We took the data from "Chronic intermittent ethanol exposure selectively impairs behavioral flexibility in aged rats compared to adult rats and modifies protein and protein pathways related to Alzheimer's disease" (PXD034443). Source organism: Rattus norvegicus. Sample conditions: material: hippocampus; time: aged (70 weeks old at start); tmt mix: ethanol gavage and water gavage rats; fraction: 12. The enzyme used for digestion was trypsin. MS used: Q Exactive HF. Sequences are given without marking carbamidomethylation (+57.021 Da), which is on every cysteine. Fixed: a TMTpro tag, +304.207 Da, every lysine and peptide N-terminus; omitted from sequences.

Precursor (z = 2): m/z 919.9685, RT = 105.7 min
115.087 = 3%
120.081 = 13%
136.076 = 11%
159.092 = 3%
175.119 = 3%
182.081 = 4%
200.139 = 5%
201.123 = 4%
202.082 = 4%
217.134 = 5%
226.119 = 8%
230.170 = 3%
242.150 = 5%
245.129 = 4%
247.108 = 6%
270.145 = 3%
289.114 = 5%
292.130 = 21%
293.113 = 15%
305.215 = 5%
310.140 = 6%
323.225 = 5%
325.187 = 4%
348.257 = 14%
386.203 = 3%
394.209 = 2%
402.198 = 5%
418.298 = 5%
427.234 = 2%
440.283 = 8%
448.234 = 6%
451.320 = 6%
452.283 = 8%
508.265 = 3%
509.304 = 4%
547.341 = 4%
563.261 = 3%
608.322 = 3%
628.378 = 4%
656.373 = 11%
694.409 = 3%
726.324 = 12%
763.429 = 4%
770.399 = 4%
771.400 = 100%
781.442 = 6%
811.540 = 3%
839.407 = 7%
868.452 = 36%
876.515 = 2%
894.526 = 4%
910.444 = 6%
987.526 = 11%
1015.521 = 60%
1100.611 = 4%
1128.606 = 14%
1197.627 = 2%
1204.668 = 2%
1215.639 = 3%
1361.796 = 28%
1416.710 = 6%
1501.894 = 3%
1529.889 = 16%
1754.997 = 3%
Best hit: FGFDPFISSNIQY (confidence 99%)
Mods: only the fixed ones
Chemical formula: C82[13C]7H124N16[15N]2O24
Intensity explained: 64%
Bonds covered: 11 of 12
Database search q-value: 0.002
Protein's organism: Rattus norvegicus
Observed mass: 1837.922 Da
Peptide ends: one end was not made by the enzyme
Order taken from the database: S9-N10
Annotated peaks: 120.081 = Imm-F; 136.076 = Imm-Y; 182.081 = y1+; 201.123 = internal-IS; 202.082 = internal-SN; 217.134 = internal-PF-CO; 242.150 = internal-IQ; 245.129 = internal-PF; 289.114 = internal-SSN; 292.130 = y2-H2O+; 293.113 = y2-NH3+; 305.215 = intact tag; 310.140 = y2+; 402.198 = internal-ISSN; 452.283 = b1+; 509.304 = b2+; 628.378 = a3+; 656.373 = b3+; 771.400 = b4+; 868.452 = b5+; 987.526 = a6+; 1015.521 = b6+; 1100.611 = a7+; 1128.606 = b7+; 1197.627 = b8-H2O+; 1215.639 = b8+; 1416.710 = b10+